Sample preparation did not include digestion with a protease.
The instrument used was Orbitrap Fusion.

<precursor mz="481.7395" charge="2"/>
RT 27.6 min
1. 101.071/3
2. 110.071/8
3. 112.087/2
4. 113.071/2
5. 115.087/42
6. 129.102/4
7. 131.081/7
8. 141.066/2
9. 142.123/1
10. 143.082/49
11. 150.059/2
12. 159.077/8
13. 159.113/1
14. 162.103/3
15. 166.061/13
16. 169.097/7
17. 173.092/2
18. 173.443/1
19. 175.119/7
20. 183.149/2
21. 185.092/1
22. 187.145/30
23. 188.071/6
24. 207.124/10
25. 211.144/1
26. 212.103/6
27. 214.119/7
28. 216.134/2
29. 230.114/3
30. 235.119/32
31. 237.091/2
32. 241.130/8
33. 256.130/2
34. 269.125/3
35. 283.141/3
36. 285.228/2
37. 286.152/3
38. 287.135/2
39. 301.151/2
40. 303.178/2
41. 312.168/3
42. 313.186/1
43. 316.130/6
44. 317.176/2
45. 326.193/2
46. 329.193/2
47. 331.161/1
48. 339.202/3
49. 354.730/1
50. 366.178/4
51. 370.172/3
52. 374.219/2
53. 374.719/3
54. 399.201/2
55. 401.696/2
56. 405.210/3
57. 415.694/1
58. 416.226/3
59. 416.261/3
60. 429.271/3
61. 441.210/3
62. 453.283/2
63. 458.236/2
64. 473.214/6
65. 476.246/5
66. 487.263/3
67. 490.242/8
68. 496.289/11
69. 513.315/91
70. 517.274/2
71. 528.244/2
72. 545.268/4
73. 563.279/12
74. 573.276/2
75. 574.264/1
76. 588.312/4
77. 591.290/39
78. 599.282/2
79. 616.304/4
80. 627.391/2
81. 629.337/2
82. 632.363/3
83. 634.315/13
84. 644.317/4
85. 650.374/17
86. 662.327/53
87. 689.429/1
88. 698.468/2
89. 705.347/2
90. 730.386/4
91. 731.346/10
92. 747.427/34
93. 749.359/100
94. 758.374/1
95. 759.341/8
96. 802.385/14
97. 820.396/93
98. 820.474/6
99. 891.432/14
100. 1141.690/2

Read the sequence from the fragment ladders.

Converting the precursor at m/z 481.7395 (2+) to neutral mass gives 961.464 Da.

Stepping through the y ions from the C-terminus, beginning from water plus a proton (19.018):
y? 490.242: +471.224 = a stretch of undetermined residues
y? 591.290: +101.048 = T
y? 662.327: +71.037 = A
y? 749.359: +87.032 = S
y? 820.396: +71.037 = A
y? 891.432: +71.036 = A
Final y -> MH+: 71.04 = A

b-ion series, N-terminus onward, starting at 1.007 (a proton):
b2 143.082: +142.075 = maybe A + A
b3 214.119: +71.037 = A
b4 301.151: +87.032 = S
b? 629.337: +328.186 = a stretch of undetermined residues
b? 758.374: +129.037 = E
What remains between the final b ion and the whole peptide (MH+, less water)? 186.09 = W

The complement of y 490.242 lies 156.10 from b 629.337: R

Assigned peptide AAASATREW, theoretical mass 961.462 Da.

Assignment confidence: 99%
Interpreted peaks:
* 490.242 = y3
* 591.290 = y4
* 662.327 = y5
* 749.359 = y6
* 820.396 = y7
* 891.432 = y8
* 143.082 = b2
* 214.119 = b3
* 301.151 = b4
* 629.337 = b7
* 758.374 = b8
* 316.130 = y2-H2O
* 473.214 = y3-NH3
* 573.276 = y4-H2O
* 574.264 = y4-NH3
* 644.317 = y5-H2O
* 731.346 = y6-H2O
* 366.178 = y6-H2O(2+)
* 802.385 = y7-H2O
* 401.696 = y7-H2O(2+)
* 283.141 = b4-H2O
* 115.087 = a2
* 730.386 = a8
* 131.081 = int AS-CO
* 141.066 = int AS-H2O
* 159.077 = int AS
* 173.092 = int AT
* 212.103 = int AAS-H2O
* 230.114 = int AAS
* 286.152 = int RE
* 329.193 = int ATR
* 331.161 = int ASAT
* 416.226 = int SATR
* 458.236 = int ATRE
* 112.087 = R-NH3 immonium